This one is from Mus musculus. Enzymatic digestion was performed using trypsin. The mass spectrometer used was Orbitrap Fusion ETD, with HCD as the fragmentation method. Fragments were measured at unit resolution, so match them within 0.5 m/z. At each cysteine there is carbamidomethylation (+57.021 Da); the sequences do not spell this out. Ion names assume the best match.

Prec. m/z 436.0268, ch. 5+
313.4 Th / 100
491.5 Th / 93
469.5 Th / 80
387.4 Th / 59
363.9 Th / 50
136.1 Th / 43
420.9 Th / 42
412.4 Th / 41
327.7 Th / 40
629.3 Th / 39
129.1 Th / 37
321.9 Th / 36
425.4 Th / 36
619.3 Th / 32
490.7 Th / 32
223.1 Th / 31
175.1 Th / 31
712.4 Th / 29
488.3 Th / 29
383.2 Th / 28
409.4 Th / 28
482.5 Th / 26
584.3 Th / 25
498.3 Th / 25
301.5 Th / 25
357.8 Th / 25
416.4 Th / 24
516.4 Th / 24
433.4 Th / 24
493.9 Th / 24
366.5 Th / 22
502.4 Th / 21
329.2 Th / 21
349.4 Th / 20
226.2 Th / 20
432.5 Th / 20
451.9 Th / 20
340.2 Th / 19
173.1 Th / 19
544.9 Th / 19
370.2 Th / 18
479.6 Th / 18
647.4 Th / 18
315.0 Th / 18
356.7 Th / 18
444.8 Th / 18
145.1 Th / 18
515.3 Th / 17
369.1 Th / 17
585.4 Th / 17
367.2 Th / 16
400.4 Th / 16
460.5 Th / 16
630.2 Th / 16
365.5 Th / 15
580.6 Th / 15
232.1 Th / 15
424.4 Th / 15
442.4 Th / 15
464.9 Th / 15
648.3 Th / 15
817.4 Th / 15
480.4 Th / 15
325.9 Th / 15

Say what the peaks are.
175.1 y(1), 383.2 y(3), 498.3 y(4), 629.3 y(5), 817.4 y(7), 409.4 y(7)++, 313.4 b(5)++, 712.4 b(6), 420.9 b(7)++, 502.4 b(8)++, 129.1 a(1), 226.2 a(2), 432.5 parent-H2O^5, 136.1 Imm-Y, 630.2 y(5) M+1

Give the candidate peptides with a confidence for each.
RPSQRSKYLATASTMDHAR [99%]

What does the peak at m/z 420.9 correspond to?
The identity of the m/z 420.9 peak is b(7)++: the first 7 residues (RPSQRSK), charge 2+.

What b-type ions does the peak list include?
b5, b6, b7 and b8.

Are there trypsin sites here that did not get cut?
2 in total, after R5 and K7.

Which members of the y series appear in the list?
y1, y3, y4, y5 and y7.